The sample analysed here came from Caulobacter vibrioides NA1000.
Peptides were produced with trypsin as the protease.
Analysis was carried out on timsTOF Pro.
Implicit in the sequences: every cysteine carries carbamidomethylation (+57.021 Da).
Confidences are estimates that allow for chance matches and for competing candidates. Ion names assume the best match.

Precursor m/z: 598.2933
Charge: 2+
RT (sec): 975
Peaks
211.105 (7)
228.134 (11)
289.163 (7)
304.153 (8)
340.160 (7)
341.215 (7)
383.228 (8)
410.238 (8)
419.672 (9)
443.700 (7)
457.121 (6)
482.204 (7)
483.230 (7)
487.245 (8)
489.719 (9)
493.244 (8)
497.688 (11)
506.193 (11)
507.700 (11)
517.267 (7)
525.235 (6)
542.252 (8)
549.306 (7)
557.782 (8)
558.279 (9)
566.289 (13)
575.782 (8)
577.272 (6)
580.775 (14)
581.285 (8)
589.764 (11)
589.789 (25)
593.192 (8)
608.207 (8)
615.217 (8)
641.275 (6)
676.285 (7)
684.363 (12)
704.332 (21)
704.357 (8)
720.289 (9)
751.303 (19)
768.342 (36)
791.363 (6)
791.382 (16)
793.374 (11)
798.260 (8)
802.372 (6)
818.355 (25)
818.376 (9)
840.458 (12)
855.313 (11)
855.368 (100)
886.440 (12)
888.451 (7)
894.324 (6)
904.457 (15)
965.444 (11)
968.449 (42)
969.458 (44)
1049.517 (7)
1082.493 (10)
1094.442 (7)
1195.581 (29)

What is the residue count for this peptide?
10 residues.

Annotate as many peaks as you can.
493.244,y4
768.342,y6 +QM(ox)
855.368,y7 +S
968.449,y8 +L
1082.493,y9 +N
228.134,b2 +LN
341.215,b3 +L
751.303,y6-NH3
419.672,y7-NH3²⁺
904.457,y8-CH4SO
211.105,b2-NH3
410.238,b4-H2O
566.289,prec-CH4SO²⁺
1195.581,prec
969.458,y8 M+1

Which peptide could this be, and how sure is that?
LNLSQM(ox)M(ox)AQK
Est. probability: 99%

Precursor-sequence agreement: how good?
m/z (calc) = 598.2941; error = -1.4 ppm.

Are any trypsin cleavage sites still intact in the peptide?
None present.

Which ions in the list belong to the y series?
y4, y6, y7, y8 and y9.

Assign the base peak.
That peak, m/z 855.368, is y7: the last 7 residues (SQMMAQK), charge 1+.